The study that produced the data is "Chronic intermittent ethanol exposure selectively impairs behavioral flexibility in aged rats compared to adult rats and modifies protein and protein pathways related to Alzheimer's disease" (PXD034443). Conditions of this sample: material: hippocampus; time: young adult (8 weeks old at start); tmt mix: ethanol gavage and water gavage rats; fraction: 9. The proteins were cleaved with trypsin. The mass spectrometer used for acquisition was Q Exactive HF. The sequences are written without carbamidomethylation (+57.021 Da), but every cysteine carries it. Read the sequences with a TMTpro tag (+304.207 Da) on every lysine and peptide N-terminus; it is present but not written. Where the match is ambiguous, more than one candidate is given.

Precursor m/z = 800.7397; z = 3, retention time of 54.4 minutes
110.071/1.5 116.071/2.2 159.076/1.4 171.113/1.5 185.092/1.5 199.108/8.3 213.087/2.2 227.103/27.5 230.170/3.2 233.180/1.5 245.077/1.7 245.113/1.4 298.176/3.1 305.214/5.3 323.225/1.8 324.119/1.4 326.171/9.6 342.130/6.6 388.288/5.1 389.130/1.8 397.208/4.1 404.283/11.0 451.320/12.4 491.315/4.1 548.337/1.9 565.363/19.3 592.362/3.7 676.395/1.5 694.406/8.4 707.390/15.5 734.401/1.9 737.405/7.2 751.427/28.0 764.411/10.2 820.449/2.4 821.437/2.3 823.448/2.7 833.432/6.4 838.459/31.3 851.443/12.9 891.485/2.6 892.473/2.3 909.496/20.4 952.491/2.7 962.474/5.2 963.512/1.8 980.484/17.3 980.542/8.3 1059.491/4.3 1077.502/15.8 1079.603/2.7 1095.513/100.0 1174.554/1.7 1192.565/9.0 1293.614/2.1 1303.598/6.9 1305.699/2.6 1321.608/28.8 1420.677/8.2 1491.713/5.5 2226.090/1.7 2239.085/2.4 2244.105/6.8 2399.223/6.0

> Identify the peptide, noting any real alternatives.
VSTN(deam)GSEDPEVAASGENK [firm]

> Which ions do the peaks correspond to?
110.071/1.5 [unknown] 116.071/2.2 [unknown] 159.076/1.4 [int AS] 171.113/1.5 [int VA] 185.092/1.5 [int DP-CO] 199.108/8.3 [int PE-CO] 213.087/2.2 [int DP] 227.103/27.5 [int PE] 230.170/3.2 [unknown] 233.180/1.5 [unknown] 245.077/1.7 [int ED] 245.113/1.4 [unknown] 298.176/3.1 [unknown] 305.214/5.3 [tag ion] 323.225/1.8 [unknown] 324.119/1.4 [int EDP-H2O] 326.171/9.6 [int PEV] 342.130/6.6 [int EDP] 388.288/5.1 [unknown] 389.130/1.8 [int N(deam)GSE] 397.208/4.1 [int PEVA] 404.283/11.0 [b1] 451.320/12.4 [y1] 491.315/4.1 [b2] 548.337/1.9 [y2-NH3] 565.363/19.3 [y2] 592.362/3.7 [b3] 676.395/1.5 [y3-H2O] 694.406/8.4 [y3] 707.390/15.5 [b4] 734.401/1.9 [y4-NH3] 737.405/7.2 [unknown] 751.427/28.0 [y4] 764.411/10.2 [b5] 820.449/2.4 [y5-H2O] 821.437/2.3 [y5-NH3] 823.448/2.7 [a6] 833.432/6.4 [b6-H2O] 838.459/31.3 [y5] 851.443/12.9 [b6] 891.485/2.6 [y6-H2O] 892.473/2.3 [y6-NH3] 909.496/20.4 [y6] 952.491/2.7 [a7] 962.474/5.2 [b7-H2O] 963.512/1.8 [y7-NH3] 980.484/17.3 [b7] 980.542/8.3 [y7] 1059.491/4.3 [unknown] 1077.502/15.8 [b8-H2O] 1079.603/2.7 [y8] 1095.513/100.0 [b8] 1174.554/1.7 [b9-H2O] 1192.565/9.0 [b9] 1293.614/2.1 [a10] 1303.598/6.9 [b10-H2O] 1305.699/2.6 [y10] 1321.608/28.8 [b10] 1420.677/8.2 [b11] 1491.713/5.5 [b12] 2226.090/1.7 [unknown] 2239.085/2.4 [unknown] 2244.105/6.8 [unknown] 2399.223/6.0 [unknown]

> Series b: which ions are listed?
b1, b2, b3, b4, b5, b6, b7, b8, b9, b10, b11 and b12.

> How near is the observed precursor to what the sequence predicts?
The m/z should be 800.7389 in theory, so the error is +1.0 ppm.